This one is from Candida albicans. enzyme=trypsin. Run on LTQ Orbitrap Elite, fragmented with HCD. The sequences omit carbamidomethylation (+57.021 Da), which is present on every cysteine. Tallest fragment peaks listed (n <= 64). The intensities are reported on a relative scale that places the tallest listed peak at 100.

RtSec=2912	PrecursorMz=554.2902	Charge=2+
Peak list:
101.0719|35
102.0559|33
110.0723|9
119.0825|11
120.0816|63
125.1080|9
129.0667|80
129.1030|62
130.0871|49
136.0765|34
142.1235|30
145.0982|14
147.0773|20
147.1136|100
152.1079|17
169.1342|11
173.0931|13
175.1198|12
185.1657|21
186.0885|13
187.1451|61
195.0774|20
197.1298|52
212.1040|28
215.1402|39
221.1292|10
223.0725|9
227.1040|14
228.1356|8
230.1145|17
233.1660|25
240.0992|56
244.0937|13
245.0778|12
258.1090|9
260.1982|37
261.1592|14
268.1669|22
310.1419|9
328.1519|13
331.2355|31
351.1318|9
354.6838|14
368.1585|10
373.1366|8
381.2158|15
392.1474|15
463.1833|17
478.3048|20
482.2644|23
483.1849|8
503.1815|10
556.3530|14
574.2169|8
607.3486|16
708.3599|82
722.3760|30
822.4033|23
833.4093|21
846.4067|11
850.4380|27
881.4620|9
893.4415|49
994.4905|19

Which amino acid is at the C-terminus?
The residue is lysine (K).

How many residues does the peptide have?
Number of residues: 10.

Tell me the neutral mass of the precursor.
Mass (neutral) 1106.566 Da, computed as (m/z − 1.00728) × 2.

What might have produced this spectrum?
LTANPETSFK
Reliability: firm, 99%

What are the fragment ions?
147.1136: y1+ +K | 381.2158: y3+ +SF | 482.2644: y4+ +T | 708.3599: y6+ +PE | 354.6838: y6++ | 822.4033: y7+ +N | 893.4415: y8+ +A | 994.4905: y9+ +T | 215.1402: b2+ +LT | 129.1030: y1-H2O+ | 130.0871: y1-NH3+ | 197.1298: b2-H2O+ | 268.1669: b3-H2O+ | 187.1451: a2+ | 310.1419: PET-H2O internal | 328.1519: PET internal | 102.0559: imm E | 120.0816: imm F
Probable co-eluting peptide: EQQDEFAIK (2+), giving 258.1090: b2+ | 260.1982: y2+ | 331.2355: y3+ | 478.3048: y4+ | 607.3486: y5+ | 722.3760: y6+ | 850.4380: y7+